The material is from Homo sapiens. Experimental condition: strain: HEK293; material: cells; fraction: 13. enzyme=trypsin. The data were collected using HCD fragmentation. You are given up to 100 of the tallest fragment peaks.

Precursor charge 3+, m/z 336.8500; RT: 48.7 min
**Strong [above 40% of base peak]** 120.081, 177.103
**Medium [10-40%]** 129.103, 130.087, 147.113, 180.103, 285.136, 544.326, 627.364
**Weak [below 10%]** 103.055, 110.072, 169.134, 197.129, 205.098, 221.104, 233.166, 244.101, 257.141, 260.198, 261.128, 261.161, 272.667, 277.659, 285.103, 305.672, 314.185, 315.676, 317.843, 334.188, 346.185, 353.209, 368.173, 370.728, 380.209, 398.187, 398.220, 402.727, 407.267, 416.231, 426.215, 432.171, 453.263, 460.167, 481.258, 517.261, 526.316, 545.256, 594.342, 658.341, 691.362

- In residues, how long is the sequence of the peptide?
  8 residues in total.

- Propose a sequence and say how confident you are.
  * GFLM[+15.9949]HFLK, probability 99%

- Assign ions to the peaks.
  110.072: H immonium
120.081: F immonium
129.103: y1-18
130.087: y1-17
147.113: y1
177.103: a2
205.098: b2
233.166: FL-28 internal
257.141: HF-28 internal
260.198: y2
261.128: LM[+15.9949] internal
261.161: FL internal
272.667: y4^2+
285.103: M[+15.9949]H internal
285.136: HF internal
314.185: y5-64^2+
317.843: y7^3+
346.185: y5^2+
370.728: y6-64^2+
398.187: LM[+15.9949]H internal
398.220: HFL internal
402.727: y6^2+
407.267: y3
432.171: M[+15.9949]HF internal
526.316: y4-18
544.326: y4
545.256: FLM[+15.9949]H internal
627.364: y5-64
691.362: y5